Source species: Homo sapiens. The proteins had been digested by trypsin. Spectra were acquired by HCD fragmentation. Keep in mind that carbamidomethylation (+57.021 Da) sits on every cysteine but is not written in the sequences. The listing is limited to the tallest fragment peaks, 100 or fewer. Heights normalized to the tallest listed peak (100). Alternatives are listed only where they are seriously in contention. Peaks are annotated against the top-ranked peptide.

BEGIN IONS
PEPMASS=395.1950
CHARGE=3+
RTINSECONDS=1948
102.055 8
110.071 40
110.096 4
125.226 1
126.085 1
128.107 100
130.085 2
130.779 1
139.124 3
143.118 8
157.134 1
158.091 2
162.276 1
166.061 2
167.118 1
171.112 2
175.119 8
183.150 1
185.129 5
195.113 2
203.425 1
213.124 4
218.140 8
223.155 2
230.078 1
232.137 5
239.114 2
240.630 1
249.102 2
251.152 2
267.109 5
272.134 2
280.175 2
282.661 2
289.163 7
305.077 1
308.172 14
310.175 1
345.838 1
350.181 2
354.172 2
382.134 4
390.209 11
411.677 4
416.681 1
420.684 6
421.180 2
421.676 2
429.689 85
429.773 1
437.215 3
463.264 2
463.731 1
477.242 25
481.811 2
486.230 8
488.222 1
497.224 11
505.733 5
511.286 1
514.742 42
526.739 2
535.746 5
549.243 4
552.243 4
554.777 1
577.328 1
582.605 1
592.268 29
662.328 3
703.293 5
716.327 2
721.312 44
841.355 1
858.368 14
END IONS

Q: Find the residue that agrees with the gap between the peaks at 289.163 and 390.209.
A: Between the peaks lies a gap of 101.046, matching threonine (T), for which the residue mass is 101.048.

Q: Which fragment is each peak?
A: [(175.119, "y1"), (289.163, "y2"), (390.209, "y3"), (477.242, "y4"), (592.268, "y5"), (721.312, "y6"), (858.368, "y7"), (429.689, "y7++"), (486.230, "y8++"), (514.742, "y9++"), (213.124, "b2"), (463.264, "b4"), (232.137, "b4++"), (354.172, "b6++"), (158.091, "y1-NH3"), (272.134, "y2-NH3"), (420.684, "y7-H2O++"), (421.180, "y7-NH3++"), (505.733, "y9-H2O++"), (195.113, "b2-H2O"), (128.107, "a1"), (185.129, "a2"), (143.118, "int. GI-CO"), (171.112, "int. GI"), (223.155, "int. IH-CO"), (239.114, "int. HE-CO"), (251.152, "int. IH"), (267.109, "int. HE"), (308.172, "int. GIH"), (382.134, "int. HED"), (437.215, "int. GIHE"), (102.055, "imm(E)"), (110.071, "imm(H)")]

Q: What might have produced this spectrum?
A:
- (+42.01)-LGIHEDSTNR (0.99)

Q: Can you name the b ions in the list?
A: b2, b4 and b6.

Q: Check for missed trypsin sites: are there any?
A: Zero.

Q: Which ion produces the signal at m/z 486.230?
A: mz=486.230; ion=y8++; description=the last 8 residues (IHEDSTNR), charge 2+

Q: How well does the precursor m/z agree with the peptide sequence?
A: The error is +0.2 ppm relative to the theoretical m/z of 395.1949.